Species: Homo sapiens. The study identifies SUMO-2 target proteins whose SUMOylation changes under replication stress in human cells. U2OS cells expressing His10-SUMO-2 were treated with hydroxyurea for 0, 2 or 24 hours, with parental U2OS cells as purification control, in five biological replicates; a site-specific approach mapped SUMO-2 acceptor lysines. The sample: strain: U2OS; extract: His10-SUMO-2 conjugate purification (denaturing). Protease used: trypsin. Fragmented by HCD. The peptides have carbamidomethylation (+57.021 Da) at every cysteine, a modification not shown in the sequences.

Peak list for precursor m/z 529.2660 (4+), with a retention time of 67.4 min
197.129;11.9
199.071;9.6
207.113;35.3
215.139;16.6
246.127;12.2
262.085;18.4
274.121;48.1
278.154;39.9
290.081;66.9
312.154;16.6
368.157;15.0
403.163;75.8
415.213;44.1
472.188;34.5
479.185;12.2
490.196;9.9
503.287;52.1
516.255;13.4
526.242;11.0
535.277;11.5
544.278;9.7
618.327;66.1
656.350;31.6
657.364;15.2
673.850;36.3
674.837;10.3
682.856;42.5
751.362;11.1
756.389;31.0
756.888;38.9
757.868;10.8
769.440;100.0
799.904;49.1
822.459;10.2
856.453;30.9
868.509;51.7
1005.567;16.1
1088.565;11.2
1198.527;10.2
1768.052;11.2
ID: ICELSFETEHVLLQHMK, probability 0.99
Modified residues: only the fixed ones; Molecular formula: C93H148N24O28S2; Calculated mass: 2113.0336 Da; Matched intensity: 78%; Protein match: Zinc finger protein 280D (ZNF280D, Q6N043); Taxon: Homo sapiens
Interpreted peaks:
246.127,a2
262.085,CE-CO internal
274.121,b2
278.154,y2
290.081,CE internal
368.157,TEH internal
403.163,b3
415.213,y3
490.196,CELS internal
503.287,y8++
516.255,b4
526.242,y4-NH3
618.327,y10++
656.350,y5
673.850,y11-H2O++
682.856,y11++
756.389,y12++
756.888,y12++ M+1
769.440,y6
799.904,y13++
856.453,y14++
868.509,y7
1005.567,y8